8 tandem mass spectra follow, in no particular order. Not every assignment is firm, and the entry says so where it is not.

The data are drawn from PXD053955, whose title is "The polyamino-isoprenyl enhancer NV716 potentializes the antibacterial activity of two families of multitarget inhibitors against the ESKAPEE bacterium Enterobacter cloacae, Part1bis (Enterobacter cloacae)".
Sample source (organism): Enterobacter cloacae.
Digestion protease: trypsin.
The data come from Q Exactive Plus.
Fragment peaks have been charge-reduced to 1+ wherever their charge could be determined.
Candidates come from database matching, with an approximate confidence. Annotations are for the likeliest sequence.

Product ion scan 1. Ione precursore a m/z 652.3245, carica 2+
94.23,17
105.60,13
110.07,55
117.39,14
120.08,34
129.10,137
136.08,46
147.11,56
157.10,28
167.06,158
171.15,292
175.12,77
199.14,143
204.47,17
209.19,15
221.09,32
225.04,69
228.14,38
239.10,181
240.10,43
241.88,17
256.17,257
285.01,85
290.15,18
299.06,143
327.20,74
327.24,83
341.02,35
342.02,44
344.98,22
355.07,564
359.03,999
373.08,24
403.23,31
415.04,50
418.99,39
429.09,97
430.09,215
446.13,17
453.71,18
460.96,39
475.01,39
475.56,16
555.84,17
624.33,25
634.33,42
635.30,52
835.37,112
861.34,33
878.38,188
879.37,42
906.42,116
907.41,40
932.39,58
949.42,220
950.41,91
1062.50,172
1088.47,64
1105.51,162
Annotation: 171.15 [a2] | 175.12 [y1] | 199.14 [b2] | 228.14 [int(GVA)] | 256.17 [b3] | 327.20 [int(VGVA)] | 635.30 [y4] | 878.38 [y7] | 932.39 [y8-NH3] | 949.42 [y8] | 1088.47 [y10-NH3] | 1105.51 [y10]
Candidate peptides:
1) VVGVAGGEEK[Carbamyl]C[Carbamidomethyl]R | 90%
Source protein: NADP-dependent oxidoreductase (HWQ14_15860, A0A7H8UHL3)

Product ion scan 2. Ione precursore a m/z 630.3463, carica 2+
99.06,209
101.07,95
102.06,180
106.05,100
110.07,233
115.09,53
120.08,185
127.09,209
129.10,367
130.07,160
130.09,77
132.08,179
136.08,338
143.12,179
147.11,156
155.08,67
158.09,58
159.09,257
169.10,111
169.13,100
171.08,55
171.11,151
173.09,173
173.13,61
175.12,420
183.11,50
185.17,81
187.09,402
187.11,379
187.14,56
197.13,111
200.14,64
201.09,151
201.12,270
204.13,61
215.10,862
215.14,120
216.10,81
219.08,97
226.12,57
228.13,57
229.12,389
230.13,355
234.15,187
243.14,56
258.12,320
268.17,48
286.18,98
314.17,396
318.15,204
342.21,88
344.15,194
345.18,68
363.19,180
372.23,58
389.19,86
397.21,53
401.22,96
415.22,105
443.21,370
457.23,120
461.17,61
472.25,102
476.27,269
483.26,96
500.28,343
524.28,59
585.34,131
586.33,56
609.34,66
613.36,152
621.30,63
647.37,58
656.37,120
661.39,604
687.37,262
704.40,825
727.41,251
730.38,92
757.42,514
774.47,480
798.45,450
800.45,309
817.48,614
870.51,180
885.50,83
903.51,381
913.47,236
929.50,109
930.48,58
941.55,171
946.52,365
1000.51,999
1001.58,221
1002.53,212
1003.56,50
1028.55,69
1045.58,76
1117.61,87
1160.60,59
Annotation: 102.06 [imm(E)] | 129.10 [y1-H2O] | 130.09 [y1-NH3] | 147.11 [y1] | 187.11 [a2] | 215.10 [b2] | 234.15 [y2] | 286.18 [a3] | 314.17 [b3] | 344.15 [int(DVE)] | 345.18 [y3-H2O] | 363.19 [y3] | 415.22 [a4] | 443.21 [b4] | 457.23 [int(DVEI)] | 476.27 [y4] | 647.37 [y5] | 687.37 [y6-NH3] | 704.40 [y6] | 800.45 [y7-NH3] | 817.48 [y7] | 929.50 [y8-NH3] | 946.52 [y8] | 1045.58 [y9] | 1160.60 [y10]
Candidate peptides:
1) VDVEIGK[Carbamyl]IESK | 90%

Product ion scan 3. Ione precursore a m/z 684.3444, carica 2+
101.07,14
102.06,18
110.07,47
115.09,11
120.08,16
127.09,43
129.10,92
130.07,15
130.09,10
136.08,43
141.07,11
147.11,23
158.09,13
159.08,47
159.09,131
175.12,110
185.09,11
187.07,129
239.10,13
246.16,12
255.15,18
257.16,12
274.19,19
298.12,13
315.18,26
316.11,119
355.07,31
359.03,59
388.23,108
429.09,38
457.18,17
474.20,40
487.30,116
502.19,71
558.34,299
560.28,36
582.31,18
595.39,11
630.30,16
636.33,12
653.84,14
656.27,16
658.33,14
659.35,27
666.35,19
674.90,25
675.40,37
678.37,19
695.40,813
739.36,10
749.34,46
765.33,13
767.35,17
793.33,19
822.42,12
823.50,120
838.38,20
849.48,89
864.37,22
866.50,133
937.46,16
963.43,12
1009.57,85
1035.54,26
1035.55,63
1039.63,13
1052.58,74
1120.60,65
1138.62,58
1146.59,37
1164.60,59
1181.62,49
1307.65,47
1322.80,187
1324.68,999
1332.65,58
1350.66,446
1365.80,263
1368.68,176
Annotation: 102.06 [imm(E)] | 110.07 [imm(H)] | 158.09 [y1-NH3] | 159.08 [a2] | 159.09 [imm(W)] | 175.12 [y1] | 187.07 [b2] | 257.16 [y2-NH3] | 274.19 [y2] | 316.11 [b3] | 388.23 [y3] | 474.20 [a4] | 487.30 [y4] | 502.19 [b4] | 558.34 [y5] | 582.31 [y9-H2O^2+] | 656.27 [b5-NH3] | 678.37 [y6-NH3] | 695.40 [y6] | 793.33 [b6-NH3] | 849.48 [y7-NH3] | 864.37 [b7-NH3] | 866.50 [y7] | 963.43 [b8-NH3] | 1035.55 [y8-NH3] | 1052.58 [y8] | 1164.60 [y9-NH3] | 1181.62 [y9]
Candidate peptides:
1) GEEWK[Carbamyl]HAVNVR | 90%
Source protein: Formate acetyltransferase (pflB, A0A7H8UCN3)

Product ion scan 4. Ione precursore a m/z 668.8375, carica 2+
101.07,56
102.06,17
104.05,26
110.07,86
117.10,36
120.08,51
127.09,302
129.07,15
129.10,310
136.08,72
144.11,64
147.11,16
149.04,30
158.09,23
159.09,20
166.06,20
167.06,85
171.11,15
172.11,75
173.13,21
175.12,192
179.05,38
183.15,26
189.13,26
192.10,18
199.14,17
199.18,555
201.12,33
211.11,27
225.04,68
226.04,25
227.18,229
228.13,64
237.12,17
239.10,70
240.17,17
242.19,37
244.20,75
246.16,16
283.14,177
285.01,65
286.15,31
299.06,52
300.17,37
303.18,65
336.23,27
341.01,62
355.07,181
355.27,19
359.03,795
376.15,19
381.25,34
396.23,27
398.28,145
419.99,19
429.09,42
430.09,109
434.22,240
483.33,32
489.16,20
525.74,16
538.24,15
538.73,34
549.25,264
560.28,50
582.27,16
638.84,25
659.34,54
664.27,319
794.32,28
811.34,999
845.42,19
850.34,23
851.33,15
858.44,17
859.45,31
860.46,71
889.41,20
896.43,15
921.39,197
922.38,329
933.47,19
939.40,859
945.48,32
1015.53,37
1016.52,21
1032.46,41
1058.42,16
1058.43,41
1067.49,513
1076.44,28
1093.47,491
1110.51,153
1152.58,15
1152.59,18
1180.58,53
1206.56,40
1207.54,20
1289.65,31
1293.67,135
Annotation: 101.07 [imm(Q)] | 104.05 [imm(M)] | 120.08 [imm(F)] | 158.09 [y1-NH3] | 175.12 [y1] | 199.18 [a2] | 227.18 [b2] | 286.15 [y2-NH3] | 300.17 [int(K[Carbamyl]Q)] | 303.18 [y2] | 381.25 [b3-NH3] | 398.28 [b3] | 434.22 [y3] | 549.25 [y4] | 664.27 [y5] | 794.32 [y6-NH3] | 811.34 [y6] | 921.39 [y7-H2O] | 922.38 [y7-NH3] | 939.40 [y7] | 1093.47 [y8-NH3] | 1110.51 [y8] | 1206.56 [y9-NH3]
Candidate peptides:
1) LLK[Carbamyl]QFDDMQR | 90%
Source protein: Signal recognition particle protein (ffh, A0A1B3F462)

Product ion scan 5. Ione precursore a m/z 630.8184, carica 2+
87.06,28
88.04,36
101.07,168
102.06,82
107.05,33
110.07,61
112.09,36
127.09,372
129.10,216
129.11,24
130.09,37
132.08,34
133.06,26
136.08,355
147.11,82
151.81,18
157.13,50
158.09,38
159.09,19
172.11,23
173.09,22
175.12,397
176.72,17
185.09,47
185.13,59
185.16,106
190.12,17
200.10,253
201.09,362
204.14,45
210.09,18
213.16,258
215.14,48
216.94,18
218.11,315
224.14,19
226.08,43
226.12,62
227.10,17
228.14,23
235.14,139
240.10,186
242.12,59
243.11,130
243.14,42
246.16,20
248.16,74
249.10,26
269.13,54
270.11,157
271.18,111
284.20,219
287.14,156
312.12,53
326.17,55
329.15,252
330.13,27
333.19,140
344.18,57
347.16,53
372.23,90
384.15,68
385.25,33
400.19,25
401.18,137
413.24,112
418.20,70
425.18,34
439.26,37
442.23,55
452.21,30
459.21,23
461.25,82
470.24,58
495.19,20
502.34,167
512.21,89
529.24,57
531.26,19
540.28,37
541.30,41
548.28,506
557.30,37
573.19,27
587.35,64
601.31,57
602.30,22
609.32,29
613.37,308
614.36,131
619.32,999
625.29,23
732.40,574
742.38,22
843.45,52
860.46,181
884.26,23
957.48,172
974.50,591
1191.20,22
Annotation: 87.06 [imm(N)] | 88.04 [a1] | 101.07 [imm(Q)] | 112.09 [imm(R-NH3)] | 157.13 [int(LA-CO)] | 158.09 [y1-NH3] | 175.12 [y1] | 185.13 [int(LA)] | 243.11 [int(NQ)] | 246.16 [y2] | 269.13 [b2-H2O] | 270.11 [b2-NH3] | 287.14 [b2] | 333.19 [y3] | 384.15 [b3-NH3] | 401.18 [b3] | 461.25 [y4] | 512.21 [b4-NH3] | 529.24 [b4] | 531.26 [y5-NH3] | 548.28 [y5] | 601.31 [y6-H2O] | 602.30 [y6-NH3] | 619.32 [y6] | 625.29 [b5-NH3] | 732.40 [y7] | 843.45 [y8-NH3] | 860.46 [y8] | 957.48 [y9-NH3] | 974.50 [y9]
Candidate peptides:
1) DK[Carbamyl]NQLASQSAR | 85%
2) [Carbamyl]-DKNQLASQSAR | 5%
Source protein: Nuclease SbcCD subunit C (sbcC, A0A7H8UK62)

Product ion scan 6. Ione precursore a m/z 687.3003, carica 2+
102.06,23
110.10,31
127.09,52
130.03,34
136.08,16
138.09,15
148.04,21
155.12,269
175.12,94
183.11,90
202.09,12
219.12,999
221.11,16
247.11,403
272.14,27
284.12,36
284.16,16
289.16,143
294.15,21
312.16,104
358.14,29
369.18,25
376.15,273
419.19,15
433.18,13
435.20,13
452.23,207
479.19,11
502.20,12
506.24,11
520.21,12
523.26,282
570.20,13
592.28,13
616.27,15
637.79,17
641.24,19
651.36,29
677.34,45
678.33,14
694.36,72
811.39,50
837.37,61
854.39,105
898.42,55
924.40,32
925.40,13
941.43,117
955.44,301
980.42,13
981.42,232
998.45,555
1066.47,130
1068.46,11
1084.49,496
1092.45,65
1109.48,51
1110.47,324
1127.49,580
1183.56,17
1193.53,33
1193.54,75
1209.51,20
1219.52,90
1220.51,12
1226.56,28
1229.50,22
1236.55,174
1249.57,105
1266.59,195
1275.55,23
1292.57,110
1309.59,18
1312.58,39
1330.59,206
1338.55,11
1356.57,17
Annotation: 102.06 [imm(E)] | 136.08 [imm(Y)] | 175.12 [y1] | 183.11 [b2-CH4SO] | 219.12 [a2] | 247.11 [b2] | 272.14 [y2-NH3] | 289.16 [y2] | 312.16 [b3-CH4SO] | 358.14 [b3-H2O] | 369.18 [b4-CH4SO] | 376.15 [b3] | 419.19 [y6-NH3^2+] | 433.18 [b4] | 435.20 [y3-NH3] | 452.23 [y3] | 502.20 [b5-H2O] | 506.24 [y4-NH3] | 520.21 [b5] | 523.26 [y4] | 677.34 [y5-NH3] | 694.36 [y5] | 837.37 [y6-NH3] | 854.39 [y6] | 924.40 [y7-NH3] | 941.43 [y7] | 981.42 [y8-NH3] | 998.45 [y8] | 1109.48 [y9-H2O] | 1110.47 [y9-NH3] | 1127.49 [y9] | 1226.56 [y10]
Candidate peptides:
1) M[Oxidation]VEGSC[Carbamidomethyl]K[Carbamyl]AYNR | 90%

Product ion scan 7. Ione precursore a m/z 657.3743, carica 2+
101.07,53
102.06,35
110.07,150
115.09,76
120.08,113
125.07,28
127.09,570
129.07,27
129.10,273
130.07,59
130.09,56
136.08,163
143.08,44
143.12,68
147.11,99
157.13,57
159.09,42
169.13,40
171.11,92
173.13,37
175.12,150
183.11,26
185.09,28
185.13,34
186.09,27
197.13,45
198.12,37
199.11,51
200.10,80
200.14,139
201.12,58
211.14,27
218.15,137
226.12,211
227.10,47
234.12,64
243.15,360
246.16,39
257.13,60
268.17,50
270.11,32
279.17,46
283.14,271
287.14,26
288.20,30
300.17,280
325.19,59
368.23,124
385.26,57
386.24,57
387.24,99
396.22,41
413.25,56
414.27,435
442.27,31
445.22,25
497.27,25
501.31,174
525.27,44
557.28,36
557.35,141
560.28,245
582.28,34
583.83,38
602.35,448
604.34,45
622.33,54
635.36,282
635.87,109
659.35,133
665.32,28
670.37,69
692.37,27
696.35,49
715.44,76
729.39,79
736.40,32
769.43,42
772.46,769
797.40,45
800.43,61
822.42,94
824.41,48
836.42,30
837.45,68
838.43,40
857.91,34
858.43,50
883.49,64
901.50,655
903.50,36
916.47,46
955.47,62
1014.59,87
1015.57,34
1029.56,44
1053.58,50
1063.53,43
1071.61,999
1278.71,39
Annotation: 102.06 [imm(E)] | 129.10 [y1-H2O] | 130.09 [y1-NH3] | 143.12 [int(GL-CO)] | 147.11 [y1] | 169.13 [int(PV-CO)] | 171.11 [int(GL)] | 185.09 [int(SP)] | 197.13 [int(PV)] | 200.14 [y2-H2O] | 201.12 [y2-NH3] | 218.15 [y2] | 226.12 [b2-NH3] | 243.15 [b2] | 268.17 [int(PVA)] | 283.14 [b3-NH3] | 300.17 [b3] | 385.26 [a4] | 396.22 [b4-NH3] | 413.25 [b4] | 414.27 [y4] | 501.31 [y5] | 525.27 [b5-NH3] | 602.35 [y6] | 715.44 [y7] | 772.46 [y8] | 883.49 [y9-H2O] | 901.50 [y9] | 1014.59 [y10] | 1071.61 [y11]
Candidate peptides:
1) AK[Carbamyl]GLEGITSPVAK | 90%

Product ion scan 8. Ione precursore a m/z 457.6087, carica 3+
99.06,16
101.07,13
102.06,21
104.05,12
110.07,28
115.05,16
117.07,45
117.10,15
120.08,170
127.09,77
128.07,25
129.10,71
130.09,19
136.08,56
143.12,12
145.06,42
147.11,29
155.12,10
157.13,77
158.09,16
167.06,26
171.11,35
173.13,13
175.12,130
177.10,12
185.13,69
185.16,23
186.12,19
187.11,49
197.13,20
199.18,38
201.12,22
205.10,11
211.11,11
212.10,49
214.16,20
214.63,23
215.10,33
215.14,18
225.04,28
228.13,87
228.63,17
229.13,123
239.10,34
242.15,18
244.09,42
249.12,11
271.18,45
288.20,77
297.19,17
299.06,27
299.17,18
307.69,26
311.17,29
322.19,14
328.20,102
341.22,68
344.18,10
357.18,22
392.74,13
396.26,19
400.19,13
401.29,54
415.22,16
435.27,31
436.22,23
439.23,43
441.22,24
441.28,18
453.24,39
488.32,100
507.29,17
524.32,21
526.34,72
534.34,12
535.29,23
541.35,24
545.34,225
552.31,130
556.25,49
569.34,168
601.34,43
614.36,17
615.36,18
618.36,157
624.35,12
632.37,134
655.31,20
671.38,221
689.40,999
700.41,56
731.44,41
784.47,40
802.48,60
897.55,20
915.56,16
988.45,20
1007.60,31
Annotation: 101.07 [imm(Q)] | 117.07 [int(GS-CO)] | 143.12 [int(LG-CO)] | 145.06 [int(GS)] | 158.09 [y1-NH3] | 171.11 [int(LG)] | 173.13 [int(SI-CO)] | 175.12 [y1] | 201.12 [int(SI)] | 212.10 [b2-NH3] | 214.16 [int(QL-CO)] | 228.13 [int(VQ)] | 228.63 [b4^2+] | 229.13 [b2] | 242.15 [int(QL)] | 271.18 [y2-NH3] | 288.20 [y2] | 307.69 [y6-H2O^2+] | 311.17 [b3-NH3] | 328.20 [b3] | 341.22 [int(VQL)] | 392.74 [y8-H2O^2+] | 401.29 [y3] | 439.23 [b4-NH3] | 488.32 [y4] | 541.35 [a5] | 545.34 [y5] | 552.31 [b5-NH3] | 569.34 [b5] | 614.36 [y6-H2O] | 632.37 [y6] | 671.38 [y7-H2O] | 689.40 [y7] | 784.47 [y8-H2O] | 802.48 [y8] | 897.55 [y9-H2O] | 915.56 [y9]
Candidate peptides:
1) GK[Carbamyl]VQLLGSGSILR | 80%
2) [Carbamyl]-GKVQLLGSGSILR | 5%